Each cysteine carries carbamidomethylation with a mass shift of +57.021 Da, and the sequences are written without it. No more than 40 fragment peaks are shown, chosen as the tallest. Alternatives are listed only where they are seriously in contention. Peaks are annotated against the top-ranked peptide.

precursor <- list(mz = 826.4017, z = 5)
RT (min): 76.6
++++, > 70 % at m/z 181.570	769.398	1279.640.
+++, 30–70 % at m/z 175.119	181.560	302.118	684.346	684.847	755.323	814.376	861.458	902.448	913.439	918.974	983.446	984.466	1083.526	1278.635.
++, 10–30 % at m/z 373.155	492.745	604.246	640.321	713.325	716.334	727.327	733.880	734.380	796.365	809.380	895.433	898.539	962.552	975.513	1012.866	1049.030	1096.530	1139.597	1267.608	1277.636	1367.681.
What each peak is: y1 at 175.119, b8++ at 492.745, y12++ at 684.346, y12++ 13C at 684.847, b5 at 713.325, y13++ at 733.880, y13++ 13C at 734.380, y14++ at 769.398, b6-H2O at 796.365, b6 at 814.376, y16++ at 861.458, b7-H2O at 895.433, y8 at 902.448, b7 at 913.439, y17++ at 918.974, y18++ at 975.513, y19++ at 1049.030, y10 at 1096.530, b11-H2O at 1267.608, y12 at 1367.681
First choice: EHFEK[Acetyl]TVAVDSVFEQNEM[Oxidation]IDAIAVTK[Acetyl]GHGFEGVTHR - toss-up
Observed mass: 4126.972 Da

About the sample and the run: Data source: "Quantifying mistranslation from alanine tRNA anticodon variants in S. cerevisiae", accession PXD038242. Sample source (organism): Saccharomyces cerevisiae. Conditions of this sample: material: cells; medium: medium lacking leucine and uracil. The proteins were cleaved with trypsin. How were the spectra acquired? On Orbitrap Eclipse, using HCD.